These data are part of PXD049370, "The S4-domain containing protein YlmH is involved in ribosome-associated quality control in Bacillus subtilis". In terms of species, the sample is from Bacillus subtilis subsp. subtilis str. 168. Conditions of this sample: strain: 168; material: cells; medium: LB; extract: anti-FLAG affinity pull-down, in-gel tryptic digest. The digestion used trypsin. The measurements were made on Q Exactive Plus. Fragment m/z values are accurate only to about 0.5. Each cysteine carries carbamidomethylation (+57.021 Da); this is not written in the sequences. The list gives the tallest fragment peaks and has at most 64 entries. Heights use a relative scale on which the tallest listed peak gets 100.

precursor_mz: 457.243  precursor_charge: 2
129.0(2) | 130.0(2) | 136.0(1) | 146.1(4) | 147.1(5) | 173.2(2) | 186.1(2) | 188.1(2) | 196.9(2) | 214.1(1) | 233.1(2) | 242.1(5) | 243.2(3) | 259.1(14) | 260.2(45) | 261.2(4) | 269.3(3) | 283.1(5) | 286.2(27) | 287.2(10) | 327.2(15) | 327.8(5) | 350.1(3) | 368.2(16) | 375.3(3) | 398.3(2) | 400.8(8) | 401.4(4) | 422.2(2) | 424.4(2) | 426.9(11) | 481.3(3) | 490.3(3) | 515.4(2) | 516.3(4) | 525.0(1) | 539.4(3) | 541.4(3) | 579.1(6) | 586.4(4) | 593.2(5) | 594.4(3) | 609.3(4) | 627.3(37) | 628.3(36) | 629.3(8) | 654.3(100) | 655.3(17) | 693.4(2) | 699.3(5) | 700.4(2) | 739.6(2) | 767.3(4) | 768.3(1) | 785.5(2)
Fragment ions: {"147.1": "y1", "242.1": "y2-H2O", "259.1": "a2", "260.2": "y2", "269.3": "b2-H2O", "287.2": "b2", "375.3": "y3", "490.3": "y4", "539.4": "b4", "609.3": "y5-H2O", "627.3": "y5", "654.3": "b5", "655.3": "b5+i", "767.3": "b6", "768.3": "b6+i"}
Possible peptides: {"(+26)-LFHDDIK": "75%"}